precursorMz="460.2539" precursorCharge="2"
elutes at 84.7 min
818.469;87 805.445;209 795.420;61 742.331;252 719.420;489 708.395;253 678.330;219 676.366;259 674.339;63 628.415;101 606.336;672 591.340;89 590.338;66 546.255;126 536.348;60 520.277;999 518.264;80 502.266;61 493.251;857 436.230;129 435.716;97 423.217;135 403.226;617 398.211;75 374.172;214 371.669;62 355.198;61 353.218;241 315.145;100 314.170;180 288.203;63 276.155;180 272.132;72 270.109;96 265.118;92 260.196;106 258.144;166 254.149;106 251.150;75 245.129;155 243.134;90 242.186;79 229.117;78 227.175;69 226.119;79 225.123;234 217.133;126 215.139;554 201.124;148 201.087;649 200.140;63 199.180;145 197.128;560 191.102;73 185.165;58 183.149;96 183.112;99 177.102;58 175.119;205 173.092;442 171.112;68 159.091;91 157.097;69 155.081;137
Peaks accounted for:
175.119 y1 +R
436.230 y3 +FN
493.251 y4 +G
606.336 y5 +L
719.420 y6 +L
201.087 b2 +AE
314.170 b3 +L
272.132 y2-NH3
173.092 a2
Suggested sequence: AELLGFNR
Chance of being right: 0.99
Modified residues: none
Precursor mass error: +1.0 ppm
Bonds covered: 5 of 7
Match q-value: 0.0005
Protein match: Argininosuccinate lyase (argH, O67383)
Organism: Aquifex aeolicus
Neutral mass: 918.493 Da

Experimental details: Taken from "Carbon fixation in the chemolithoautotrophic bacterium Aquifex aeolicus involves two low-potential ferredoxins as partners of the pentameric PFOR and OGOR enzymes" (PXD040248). The origin of the sample is Aquifex aeolicus. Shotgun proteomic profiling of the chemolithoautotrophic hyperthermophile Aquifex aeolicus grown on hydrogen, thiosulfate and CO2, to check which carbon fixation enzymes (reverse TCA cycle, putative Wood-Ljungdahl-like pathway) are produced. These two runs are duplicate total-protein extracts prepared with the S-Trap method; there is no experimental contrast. Recorded for this sample: strain: VF5; material: cells; medium: SME mineral medium with thiosulfate under H2/CO2; time: late exponential phase; extract: total protein extract (5% SDS), S-Trap digestion. Proteolysis: trypsin. The peptide ions were fragmented by HCD; the mass spectrometer was Q Exactive.